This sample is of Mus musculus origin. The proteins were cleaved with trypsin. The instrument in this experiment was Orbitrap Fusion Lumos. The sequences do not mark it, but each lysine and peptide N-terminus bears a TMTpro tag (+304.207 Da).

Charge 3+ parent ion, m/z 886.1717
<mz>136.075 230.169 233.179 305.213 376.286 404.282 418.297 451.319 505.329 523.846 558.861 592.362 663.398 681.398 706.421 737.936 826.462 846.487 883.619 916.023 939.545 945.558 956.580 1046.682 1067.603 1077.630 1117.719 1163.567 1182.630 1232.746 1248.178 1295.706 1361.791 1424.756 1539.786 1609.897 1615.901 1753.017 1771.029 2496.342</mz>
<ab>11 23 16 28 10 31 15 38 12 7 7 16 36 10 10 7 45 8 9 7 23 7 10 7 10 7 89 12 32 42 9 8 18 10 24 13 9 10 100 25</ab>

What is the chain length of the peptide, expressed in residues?
15 amino acid residues.

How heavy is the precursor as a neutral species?
2655.493 Da, calculated as (m/z − 1.00728) × 3.

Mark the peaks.
136.075 immonium Y
305.213 whole tag
376.286 a1
404.282 b1
451.319 y1
505.329 b2
523.846 y3^2+
592.362 b3
663.398 b4
681.398 y6^2+
737.936 y7^2+
826.462 b5
883.619 y2
916.023 y10^2+
939.545 b6
1046.682 y3
1067.603 b7
1117.719 y4
1182.630 b8
1232.746 y5
1295.706 b9
1361.791 y6
1424.756 b10
1539.786 b11

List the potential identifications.
VTSAYLQDIEN[Deamidated]AYKK
Confidence: near certain, 99%

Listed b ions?
b1, b2, b3, b4, b5, b6, b7, b8, b9, b10 and b11.